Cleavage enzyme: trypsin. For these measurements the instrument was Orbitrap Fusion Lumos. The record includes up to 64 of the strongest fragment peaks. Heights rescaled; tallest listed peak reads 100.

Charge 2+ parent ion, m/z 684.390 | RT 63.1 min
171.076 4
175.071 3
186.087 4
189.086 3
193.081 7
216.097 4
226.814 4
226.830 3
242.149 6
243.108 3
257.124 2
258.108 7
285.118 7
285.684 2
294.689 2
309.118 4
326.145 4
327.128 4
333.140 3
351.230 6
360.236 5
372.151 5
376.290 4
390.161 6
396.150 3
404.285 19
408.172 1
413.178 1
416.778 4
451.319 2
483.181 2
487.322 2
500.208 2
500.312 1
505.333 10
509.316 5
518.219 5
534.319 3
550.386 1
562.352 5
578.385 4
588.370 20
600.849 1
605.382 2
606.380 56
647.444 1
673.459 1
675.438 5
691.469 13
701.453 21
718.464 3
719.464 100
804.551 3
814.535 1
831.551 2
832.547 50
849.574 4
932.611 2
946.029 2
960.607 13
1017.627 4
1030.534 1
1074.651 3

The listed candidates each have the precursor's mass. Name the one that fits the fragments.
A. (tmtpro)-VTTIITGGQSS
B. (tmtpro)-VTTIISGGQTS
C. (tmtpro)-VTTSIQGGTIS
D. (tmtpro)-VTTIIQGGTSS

(tmtpro)-VTTIIQGGTSS, candidate D. Count the b and y ions that match: 6 for A, 5 for B, 3 for C and 10 for D.

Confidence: firm
Labelled peaks:
ion	m/z
internal TS-18	171.076
y2-18	175.071
internal QG	186.087
internal TS	189.086
y2	193.081
internal GGT	216.097
internal IQ	242.149
internal QGG	243.108
y4-18	333.140
a1	376.290
y5-18	390.161
b1	404.285
y5	408.172
b2-18	487.322
b2	505.333
y6-18	518.219
a3	578.385
b3-18	588.370
b3	606.380
a4	691.469
b4-18	701.453
b4	719.464
a5	804.551
b5-18	814.535
b5	832.547
a6	932.611
b6	960.607
b7	1017.627
b8	1074.651